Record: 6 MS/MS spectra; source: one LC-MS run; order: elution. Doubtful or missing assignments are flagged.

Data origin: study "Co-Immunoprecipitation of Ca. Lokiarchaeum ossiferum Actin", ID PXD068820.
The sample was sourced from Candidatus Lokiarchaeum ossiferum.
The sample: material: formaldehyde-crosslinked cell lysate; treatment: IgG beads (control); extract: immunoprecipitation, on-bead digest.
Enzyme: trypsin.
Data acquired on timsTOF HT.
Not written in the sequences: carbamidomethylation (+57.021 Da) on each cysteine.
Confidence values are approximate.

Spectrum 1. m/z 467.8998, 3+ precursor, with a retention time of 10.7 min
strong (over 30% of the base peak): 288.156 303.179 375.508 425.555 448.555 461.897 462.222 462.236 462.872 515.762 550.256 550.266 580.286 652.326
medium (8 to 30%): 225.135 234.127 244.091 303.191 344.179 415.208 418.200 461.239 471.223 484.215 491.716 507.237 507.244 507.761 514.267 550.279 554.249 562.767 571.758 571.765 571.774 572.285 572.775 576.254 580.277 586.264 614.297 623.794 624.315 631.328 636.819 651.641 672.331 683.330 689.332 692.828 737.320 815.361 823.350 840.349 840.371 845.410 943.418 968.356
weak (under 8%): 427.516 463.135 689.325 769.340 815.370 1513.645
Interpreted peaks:
y2 303.179
y3 418.200
y5 689.332
y8²⁺ 515.762
y9²⁺ 580.286
y10²⁺ 636.819
b9²⁺ 550.256
b10²⁺ 614.297
y8-NH3²⁺ 507.244
y9-NH3²⁺ 571.765
a3 344.179
prec-H2O³⁺ 461.897
prec-NH3³⁺ 462.222
Candidates, best first:
  EIEANRDRDQR | probable
Mods: none | Formula: C54H92N22O22 | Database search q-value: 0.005 | Precursor neutral mass: 1400.678 Da

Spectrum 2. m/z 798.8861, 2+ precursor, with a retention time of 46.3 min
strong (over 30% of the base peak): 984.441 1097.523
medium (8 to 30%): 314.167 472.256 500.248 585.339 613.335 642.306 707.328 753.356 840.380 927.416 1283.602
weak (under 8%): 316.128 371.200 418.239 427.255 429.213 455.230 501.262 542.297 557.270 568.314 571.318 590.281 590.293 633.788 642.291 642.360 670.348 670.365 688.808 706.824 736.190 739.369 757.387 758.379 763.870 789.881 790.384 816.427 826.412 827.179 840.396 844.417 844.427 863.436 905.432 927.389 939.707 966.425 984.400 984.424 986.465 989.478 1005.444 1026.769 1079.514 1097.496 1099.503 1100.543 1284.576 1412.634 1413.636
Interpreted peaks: no assignments
Candidates, best first: not identified
Precursor neutral mass: 1595.758 Da

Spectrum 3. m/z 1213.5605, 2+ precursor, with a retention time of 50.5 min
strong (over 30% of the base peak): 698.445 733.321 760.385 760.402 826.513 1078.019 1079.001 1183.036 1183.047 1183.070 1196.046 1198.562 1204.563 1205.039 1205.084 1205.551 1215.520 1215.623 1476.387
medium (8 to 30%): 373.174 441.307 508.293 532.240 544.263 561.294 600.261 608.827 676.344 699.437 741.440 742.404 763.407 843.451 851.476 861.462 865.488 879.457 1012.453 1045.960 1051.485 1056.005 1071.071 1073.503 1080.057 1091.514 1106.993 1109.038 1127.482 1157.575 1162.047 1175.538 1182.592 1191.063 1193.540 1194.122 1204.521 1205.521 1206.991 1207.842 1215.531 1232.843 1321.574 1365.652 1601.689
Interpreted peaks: no assignments
Candidates, best first: no reliable match
Precursor neutral mass: 2425.106 Da

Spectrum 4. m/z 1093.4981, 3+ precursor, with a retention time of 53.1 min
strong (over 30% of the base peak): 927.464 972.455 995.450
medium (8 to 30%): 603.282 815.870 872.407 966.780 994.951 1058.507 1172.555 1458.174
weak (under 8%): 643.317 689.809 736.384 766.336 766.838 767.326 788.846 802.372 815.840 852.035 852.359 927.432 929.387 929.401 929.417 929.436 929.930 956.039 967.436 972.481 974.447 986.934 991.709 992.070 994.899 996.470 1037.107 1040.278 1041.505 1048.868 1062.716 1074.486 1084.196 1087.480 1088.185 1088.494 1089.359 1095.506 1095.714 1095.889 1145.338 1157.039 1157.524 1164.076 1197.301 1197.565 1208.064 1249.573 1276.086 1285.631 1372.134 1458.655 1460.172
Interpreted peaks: no assignments
Candidates, best first: no confident match
Precursor neutral mass: 3277.472 Da

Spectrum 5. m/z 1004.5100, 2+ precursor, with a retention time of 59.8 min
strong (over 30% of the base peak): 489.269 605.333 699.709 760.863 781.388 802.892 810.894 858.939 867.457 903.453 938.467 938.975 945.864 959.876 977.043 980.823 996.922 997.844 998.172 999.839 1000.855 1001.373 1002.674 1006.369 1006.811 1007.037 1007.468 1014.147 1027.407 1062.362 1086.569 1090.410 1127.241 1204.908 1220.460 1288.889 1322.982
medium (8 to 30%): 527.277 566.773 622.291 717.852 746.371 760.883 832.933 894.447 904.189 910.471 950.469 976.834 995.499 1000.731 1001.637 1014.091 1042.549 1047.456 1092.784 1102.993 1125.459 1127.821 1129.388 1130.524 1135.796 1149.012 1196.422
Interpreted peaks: no assignments
Candidates, best first: unknown
Precursor neutral mass: 2007.005 Da

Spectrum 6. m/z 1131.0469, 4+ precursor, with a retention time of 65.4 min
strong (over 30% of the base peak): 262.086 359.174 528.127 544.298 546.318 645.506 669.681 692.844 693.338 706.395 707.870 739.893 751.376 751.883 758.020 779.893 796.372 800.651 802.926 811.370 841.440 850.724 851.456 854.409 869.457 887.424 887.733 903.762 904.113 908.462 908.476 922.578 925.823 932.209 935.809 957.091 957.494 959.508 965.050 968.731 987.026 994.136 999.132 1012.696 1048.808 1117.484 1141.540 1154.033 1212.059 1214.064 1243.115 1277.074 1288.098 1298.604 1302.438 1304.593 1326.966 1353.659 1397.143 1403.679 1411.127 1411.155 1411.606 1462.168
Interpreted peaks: no assignments
Candidates, best first: no reliable match
Precursor neutral mass: 4520.158 Da